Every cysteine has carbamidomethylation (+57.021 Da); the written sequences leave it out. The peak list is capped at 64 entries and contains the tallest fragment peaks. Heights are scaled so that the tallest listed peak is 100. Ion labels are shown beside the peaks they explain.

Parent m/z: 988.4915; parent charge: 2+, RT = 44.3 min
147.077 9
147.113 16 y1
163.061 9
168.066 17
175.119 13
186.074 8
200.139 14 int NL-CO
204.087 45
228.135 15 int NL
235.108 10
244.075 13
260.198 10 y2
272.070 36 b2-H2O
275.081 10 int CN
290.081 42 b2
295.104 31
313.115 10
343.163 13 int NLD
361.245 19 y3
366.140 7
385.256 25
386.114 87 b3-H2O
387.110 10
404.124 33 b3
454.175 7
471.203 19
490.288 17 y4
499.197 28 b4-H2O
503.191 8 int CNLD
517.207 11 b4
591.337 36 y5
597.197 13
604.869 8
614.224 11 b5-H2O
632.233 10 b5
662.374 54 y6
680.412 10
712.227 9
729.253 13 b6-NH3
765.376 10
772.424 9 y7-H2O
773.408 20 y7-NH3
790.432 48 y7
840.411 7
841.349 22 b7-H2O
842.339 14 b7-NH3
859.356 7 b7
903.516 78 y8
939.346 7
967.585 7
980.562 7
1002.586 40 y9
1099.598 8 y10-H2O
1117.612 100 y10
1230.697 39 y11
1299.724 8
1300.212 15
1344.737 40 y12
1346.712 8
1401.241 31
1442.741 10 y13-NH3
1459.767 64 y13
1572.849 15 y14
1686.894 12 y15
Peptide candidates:
1) ECNLDNLDVLQATETIK | high, 99%
Modifications: only the fixed ones | Chemical formula: C82H138N22O32S | Calculated monoisotopic mass: 1974.9568 Da | Mass error: +5.9 ppm | Backbone bonds with an ion: 15 of 16 | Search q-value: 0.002 | Peptide ends: one end was not made by the enzyme

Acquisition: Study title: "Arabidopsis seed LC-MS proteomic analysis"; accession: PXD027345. Derived from Arabidopsis thaliana. The sample: strain: Columbia-0; material: germinating seeds; genotype: wild type; extract: total protein, chloroform/methanol precipitation, tryptic digest. Digestion was done with trypsin. Instrument used: Q Exactive HF. Fragmentation used: HCD.